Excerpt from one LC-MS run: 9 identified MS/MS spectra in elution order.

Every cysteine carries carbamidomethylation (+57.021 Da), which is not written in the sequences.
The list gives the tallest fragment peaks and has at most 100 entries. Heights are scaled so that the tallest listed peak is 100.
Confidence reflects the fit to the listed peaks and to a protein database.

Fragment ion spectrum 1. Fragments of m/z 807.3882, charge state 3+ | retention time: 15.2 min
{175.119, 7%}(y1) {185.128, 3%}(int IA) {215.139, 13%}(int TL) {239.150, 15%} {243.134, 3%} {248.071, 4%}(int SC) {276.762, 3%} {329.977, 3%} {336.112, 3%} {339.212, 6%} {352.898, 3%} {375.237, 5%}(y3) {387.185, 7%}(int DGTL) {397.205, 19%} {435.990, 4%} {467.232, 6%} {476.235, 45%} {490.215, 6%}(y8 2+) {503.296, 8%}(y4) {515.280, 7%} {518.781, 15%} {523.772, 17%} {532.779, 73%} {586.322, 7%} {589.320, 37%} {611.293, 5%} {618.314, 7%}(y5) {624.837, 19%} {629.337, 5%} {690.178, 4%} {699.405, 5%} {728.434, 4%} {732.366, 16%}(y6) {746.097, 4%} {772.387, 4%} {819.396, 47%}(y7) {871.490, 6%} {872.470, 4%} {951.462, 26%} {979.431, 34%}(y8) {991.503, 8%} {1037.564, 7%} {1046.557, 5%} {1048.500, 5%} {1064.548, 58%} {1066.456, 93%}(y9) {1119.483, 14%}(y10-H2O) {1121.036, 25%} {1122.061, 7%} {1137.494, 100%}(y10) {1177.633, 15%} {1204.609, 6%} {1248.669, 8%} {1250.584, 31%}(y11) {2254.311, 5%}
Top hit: [Acetyl]-M[Oxidation]VRPNQDGTLIASCSNDQTVR, 0.90

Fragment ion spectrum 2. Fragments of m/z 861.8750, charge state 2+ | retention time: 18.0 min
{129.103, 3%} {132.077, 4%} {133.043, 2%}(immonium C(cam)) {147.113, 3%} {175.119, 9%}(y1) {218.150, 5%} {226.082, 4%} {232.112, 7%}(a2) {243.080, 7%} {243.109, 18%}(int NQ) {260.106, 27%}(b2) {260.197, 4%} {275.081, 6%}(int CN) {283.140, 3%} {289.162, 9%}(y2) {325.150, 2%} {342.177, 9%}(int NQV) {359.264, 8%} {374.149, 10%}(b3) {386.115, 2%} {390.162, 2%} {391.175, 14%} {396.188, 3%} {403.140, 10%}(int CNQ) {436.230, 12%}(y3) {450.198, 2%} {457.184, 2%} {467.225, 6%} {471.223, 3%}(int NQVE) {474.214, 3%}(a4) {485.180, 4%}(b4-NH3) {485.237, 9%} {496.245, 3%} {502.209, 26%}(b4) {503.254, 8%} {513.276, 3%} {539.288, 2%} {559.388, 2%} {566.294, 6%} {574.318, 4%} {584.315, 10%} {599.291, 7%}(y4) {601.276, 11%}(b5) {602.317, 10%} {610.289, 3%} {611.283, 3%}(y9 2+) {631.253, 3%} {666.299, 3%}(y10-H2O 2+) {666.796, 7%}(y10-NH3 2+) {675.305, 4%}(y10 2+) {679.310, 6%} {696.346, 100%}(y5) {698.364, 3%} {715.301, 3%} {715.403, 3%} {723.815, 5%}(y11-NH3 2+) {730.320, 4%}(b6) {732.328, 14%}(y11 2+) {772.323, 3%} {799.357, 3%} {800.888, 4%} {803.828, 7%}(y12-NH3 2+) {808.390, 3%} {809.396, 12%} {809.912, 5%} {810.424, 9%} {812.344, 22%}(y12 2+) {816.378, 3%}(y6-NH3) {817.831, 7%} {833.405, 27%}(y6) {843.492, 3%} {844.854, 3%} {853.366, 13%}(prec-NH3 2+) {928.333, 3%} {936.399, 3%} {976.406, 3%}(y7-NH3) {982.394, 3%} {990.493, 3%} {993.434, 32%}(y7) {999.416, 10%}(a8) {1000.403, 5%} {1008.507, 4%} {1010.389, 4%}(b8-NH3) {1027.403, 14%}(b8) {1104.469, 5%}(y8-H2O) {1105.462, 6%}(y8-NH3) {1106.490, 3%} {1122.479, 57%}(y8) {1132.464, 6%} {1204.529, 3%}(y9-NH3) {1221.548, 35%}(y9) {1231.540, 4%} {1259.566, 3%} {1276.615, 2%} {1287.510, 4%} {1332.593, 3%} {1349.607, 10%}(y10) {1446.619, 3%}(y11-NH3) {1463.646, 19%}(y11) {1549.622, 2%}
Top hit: VCNQVECHPYFNR, 0.99

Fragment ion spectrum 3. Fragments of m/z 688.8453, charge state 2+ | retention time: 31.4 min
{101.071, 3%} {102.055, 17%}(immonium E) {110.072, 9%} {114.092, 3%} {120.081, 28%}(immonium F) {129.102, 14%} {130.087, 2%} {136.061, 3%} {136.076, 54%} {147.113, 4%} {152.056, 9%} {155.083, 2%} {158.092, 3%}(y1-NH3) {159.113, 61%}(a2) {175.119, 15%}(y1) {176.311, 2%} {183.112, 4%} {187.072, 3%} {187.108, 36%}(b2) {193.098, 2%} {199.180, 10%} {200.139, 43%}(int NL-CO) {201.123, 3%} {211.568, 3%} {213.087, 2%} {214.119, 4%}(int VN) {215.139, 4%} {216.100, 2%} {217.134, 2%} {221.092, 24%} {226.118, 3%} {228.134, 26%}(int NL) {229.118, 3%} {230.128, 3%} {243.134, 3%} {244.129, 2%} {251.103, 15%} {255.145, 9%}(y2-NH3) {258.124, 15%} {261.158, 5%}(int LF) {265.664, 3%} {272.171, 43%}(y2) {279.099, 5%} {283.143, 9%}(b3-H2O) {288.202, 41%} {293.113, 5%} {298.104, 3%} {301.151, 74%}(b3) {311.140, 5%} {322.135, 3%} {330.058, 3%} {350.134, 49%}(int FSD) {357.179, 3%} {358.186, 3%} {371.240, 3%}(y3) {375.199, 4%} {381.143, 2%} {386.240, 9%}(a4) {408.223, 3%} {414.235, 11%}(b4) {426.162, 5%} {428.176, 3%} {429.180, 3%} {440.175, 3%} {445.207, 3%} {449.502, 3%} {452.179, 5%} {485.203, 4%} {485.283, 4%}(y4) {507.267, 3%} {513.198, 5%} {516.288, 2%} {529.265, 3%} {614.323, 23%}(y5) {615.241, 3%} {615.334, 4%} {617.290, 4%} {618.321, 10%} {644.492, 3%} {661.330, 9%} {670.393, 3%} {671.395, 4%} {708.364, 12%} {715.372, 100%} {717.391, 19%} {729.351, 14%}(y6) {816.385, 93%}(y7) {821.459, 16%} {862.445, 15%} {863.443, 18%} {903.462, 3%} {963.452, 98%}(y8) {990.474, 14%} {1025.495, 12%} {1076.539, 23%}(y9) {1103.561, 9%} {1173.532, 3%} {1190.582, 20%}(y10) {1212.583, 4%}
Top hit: SVNLFSDENVPR, 0.99

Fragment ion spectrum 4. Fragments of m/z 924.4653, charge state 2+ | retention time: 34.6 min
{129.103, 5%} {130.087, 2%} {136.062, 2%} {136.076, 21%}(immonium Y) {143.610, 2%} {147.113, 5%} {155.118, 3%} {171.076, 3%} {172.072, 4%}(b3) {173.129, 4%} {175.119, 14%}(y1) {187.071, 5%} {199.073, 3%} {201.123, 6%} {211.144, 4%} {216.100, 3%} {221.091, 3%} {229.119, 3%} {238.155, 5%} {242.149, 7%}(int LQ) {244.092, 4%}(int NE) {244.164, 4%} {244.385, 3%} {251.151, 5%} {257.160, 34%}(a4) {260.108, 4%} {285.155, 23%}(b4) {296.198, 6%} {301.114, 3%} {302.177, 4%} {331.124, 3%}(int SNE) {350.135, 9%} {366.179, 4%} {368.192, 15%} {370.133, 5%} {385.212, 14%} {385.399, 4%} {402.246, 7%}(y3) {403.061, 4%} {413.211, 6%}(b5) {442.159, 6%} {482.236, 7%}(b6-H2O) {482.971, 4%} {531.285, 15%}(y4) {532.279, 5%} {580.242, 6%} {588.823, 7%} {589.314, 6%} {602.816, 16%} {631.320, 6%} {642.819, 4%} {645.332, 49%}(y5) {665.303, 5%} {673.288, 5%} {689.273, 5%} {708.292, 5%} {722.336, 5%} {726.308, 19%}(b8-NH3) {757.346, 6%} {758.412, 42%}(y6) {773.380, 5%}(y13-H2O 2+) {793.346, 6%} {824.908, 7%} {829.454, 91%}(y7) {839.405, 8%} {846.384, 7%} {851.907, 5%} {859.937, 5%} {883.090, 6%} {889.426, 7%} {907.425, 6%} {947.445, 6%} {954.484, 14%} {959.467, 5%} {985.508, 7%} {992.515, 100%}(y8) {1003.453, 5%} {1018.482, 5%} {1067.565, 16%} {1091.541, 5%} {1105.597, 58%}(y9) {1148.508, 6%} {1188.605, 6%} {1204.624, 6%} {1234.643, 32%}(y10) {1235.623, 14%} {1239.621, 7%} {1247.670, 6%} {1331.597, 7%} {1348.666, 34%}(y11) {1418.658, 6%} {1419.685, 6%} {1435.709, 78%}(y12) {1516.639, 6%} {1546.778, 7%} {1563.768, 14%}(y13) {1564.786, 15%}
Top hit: GGGLQSNELYALNENIR, 0.99

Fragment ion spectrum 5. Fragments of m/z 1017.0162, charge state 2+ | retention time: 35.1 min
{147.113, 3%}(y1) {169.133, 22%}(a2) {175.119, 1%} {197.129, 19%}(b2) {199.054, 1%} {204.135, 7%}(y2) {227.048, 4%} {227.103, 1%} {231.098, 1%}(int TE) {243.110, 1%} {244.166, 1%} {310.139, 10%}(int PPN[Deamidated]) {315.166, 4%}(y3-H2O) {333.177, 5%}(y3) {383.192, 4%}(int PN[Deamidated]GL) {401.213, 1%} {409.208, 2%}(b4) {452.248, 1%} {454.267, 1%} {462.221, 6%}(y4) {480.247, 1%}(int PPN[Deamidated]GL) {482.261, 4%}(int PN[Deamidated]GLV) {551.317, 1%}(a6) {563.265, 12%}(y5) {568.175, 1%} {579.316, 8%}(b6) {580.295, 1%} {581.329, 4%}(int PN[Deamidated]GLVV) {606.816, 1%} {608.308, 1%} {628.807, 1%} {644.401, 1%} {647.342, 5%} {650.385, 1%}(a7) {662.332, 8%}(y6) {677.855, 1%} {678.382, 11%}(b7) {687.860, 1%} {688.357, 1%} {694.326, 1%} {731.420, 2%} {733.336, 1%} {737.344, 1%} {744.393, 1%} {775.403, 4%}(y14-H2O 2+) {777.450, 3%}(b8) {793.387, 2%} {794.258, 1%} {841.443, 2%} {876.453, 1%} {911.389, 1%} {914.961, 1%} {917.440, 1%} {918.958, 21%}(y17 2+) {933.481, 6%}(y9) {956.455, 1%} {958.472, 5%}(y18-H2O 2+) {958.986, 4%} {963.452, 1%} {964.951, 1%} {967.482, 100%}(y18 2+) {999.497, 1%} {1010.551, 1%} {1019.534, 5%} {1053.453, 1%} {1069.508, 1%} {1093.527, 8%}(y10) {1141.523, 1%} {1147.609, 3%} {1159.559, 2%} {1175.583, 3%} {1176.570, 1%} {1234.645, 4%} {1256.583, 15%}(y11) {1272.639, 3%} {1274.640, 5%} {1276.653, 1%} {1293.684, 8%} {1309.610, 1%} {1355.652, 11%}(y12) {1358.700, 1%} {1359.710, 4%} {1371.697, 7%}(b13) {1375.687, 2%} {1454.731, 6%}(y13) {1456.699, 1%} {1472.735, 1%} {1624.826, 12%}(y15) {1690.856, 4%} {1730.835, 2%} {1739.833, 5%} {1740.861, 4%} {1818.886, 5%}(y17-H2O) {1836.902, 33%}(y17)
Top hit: VPPN[Deamidated]GLVVYCGTIVTEEGK, 0.99

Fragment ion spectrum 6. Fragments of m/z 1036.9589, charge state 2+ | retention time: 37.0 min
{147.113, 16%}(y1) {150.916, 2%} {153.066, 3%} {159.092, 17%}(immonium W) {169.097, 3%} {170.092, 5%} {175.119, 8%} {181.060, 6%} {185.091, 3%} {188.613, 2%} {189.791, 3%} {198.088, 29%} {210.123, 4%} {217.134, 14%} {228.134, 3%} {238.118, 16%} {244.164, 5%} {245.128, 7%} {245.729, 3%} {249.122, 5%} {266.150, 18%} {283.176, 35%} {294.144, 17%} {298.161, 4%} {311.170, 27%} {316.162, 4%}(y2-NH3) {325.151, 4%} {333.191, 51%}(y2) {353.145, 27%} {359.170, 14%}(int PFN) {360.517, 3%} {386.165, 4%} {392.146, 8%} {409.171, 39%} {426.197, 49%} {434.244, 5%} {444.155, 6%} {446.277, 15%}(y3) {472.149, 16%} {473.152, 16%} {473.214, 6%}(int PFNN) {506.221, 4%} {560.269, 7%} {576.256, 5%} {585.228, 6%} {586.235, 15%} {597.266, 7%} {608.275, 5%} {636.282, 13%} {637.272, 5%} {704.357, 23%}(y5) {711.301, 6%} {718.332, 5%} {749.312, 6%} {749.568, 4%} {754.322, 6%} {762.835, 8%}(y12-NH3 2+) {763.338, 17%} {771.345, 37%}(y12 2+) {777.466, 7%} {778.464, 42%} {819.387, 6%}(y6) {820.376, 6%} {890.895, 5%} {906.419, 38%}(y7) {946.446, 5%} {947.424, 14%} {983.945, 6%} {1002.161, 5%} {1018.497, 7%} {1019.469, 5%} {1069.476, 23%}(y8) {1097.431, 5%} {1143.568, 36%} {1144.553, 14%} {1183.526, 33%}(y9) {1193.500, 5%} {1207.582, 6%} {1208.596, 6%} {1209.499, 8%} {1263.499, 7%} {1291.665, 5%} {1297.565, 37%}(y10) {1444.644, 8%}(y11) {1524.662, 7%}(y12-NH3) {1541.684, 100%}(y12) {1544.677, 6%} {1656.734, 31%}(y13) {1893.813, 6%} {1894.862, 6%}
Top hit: [Acetyl]-M[Oxidation]NLDPFNNYSDEEIWK, 0.90

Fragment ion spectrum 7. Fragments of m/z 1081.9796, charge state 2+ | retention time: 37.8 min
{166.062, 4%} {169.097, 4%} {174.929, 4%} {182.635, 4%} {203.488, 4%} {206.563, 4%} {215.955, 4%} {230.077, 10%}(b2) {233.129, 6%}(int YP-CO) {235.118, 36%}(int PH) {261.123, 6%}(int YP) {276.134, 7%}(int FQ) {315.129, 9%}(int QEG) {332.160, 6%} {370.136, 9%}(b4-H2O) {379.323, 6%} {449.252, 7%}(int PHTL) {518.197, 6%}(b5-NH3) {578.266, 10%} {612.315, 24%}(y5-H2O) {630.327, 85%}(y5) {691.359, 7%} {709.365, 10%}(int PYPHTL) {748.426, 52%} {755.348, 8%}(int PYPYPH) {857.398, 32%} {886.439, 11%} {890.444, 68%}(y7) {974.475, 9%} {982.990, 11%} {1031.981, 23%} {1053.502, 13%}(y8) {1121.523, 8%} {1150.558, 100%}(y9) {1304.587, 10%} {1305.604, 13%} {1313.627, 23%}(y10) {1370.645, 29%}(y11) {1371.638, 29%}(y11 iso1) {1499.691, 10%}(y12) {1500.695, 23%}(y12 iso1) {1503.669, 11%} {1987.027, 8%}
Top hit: NDTGFQEGYPYPYPHTLY with an M+1 precursor, 0.90

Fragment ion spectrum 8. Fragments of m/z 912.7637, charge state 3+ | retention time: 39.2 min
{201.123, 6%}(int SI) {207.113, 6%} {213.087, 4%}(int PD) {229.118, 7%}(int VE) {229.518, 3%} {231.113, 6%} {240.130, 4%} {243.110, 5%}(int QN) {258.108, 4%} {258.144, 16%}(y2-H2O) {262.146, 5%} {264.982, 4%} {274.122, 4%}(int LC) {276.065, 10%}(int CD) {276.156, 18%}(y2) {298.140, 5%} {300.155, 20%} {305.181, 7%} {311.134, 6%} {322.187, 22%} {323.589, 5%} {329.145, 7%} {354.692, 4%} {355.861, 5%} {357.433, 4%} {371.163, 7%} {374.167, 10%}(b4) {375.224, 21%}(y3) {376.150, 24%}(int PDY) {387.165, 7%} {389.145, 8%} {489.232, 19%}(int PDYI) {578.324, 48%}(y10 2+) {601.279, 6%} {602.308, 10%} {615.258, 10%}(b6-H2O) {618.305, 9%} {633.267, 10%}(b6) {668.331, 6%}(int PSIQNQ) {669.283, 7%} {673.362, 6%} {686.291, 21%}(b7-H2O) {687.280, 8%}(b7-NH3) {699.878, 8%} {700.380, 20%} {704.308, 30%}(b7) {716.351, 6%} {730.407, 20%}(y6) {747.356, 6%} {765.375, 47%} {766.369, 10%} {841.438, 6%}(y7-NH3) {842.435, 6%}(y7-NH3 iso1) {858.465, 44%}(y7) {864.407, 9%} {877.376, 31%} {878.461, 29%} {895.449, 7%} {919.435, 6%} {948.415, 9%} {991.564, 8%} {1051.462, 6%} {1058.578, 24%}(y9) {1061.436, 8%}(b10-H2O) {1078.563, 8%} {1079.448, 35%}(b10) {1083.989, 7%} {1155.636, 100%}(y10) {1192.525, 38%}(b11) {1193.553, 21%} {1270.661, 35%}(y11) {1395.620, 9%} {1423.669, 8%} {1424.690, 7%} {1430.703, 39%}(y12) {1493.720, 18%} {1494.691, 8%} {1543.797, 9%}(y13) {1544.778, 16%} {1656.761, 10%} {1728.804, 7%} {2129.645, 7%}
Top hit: SGQTCVAPDYILCDPSIQNQIVEK with an M+1 precursor, 0.90

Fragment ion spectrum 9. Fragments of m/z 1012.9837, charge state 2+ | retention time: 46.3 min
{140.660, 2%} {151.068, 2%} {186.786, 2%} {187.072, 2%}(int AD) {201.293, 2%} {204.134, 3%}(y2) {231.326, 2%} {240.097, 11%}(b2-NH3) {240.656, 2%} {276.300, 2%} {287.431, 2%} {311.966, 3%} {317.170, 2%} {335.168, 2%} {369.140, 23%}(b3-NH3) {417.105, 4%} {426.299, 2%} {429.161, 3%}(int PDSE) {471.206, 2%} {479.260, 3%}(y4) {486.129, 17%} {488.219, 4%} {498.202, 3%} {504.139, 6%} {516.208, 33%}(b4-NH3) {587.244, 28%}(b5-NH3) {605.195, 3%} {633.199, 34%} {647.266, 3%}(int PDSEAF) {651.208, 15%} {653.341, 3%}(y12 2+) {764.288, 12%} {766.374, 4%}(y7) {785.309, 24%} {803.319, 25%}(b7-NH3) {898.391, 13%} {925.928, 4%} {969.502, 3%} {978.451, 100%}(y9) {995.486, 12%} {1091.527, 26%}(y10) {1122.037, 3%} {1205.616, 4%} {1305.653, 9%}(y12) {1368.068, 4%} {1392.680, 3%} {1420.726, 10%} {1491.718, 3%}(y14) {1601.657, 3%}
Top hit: QQEFADTLLPDSEAFQGK with an M+1 precursor, 0.90

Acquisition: Organism(s): Homo sapiens. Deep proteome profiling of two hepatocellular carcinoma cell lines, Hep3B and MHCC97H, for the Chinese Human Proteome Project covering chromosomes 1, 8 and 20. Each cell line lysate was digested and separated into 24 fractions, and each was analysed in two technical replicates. Experimental condition: run type: fraction series; strain: MHCC97H; material: cells; health: hepatocellular carcinoma; method: Q Exactive, data-dependent LC-MS/MS; fraction: fraction 3. Which fragmentation method? HCD.